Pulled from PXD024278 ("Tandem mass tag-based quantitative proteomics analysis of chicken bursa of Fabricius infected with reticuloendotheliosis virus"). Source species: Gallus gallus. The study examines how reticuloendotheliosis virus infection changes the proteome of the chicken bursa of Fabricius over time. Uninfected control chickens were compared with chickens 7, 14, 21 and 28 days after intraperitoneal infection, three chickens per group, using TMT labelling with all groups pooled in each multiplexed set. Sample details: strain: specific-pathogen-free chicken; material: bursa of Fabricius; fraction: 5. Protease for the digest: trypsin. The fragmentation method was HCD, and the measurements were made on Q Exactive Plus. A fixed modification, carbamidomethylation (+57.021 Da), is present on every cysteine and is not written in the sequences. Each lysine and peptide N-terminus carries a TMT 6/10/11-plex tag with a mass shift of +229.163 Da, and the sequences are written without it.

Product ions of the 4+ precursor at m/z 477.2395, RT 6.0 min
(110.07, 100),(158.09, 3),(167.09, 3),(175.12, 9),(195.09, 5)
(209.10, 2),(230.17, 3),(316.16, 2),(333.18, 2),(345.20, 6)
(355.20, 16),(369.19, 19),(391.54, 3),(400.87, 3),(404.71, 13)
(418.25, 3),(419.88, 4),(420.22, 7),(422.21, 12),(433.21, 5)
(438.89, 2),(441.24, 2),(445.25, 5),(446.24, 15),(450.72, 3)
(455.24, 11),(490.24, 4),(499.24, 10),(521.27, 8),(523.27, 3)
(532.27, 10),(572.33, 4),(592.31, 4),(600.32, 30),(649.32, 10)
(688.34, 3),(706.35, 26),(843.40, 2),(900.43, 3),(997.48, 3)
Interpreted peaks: 175.12 [y1 +R] | 333.18 [y3 +SA] | 420.22 [y4 +S] | 521.27 [y5 +T] | 592.31 [y6 +A] | 649.32 [y7 +G] | 706.35 [y8 +G] | 843.40 [y9 +H] | 422.21 [y9++] | 900.43 [y10 +G] | 450.72 [y10++] | 997.48 [y11 +P] | 499.24 [y11++] | 345.20 [b1 +D] | 446.24 [b2 +T] | 600.32 [b4 +PG] | 369.19 [b5++ +H] | 404.71 [b6++ +A] | 455.24 [b7++ +T] | 532.27 [b9++ +PG] | 400.87 [b10+++ +H] | 419.88 [b11+++ +G] | 438.89 [b12+++ +G] | 158.09 [y1-NH3] | 316.16 [y3-NH3] | 688.34 [y8-H2O] | 490.24 [y11-H2O++] | 523.27 [b9-H2O++] | 418.25 [a2] | 572.33 [a4] | 167.09 [internal GH-CO] | 195.09 [internal GH] | 209.10 [internal HA] | 110.07 [imm. H] | 230.17 [whole tag]
Plausible peptides:
#1 DTPGHATPGHGGATSSAR (near certain, 99%)
Mods: only the fixed ones; Molecular formula: C75[13C]4H125N26[15N]O28; Theoretical neutral mass: 1904.9292 Da; Matched intensity: 92%; Bond coverage: 15 of 17; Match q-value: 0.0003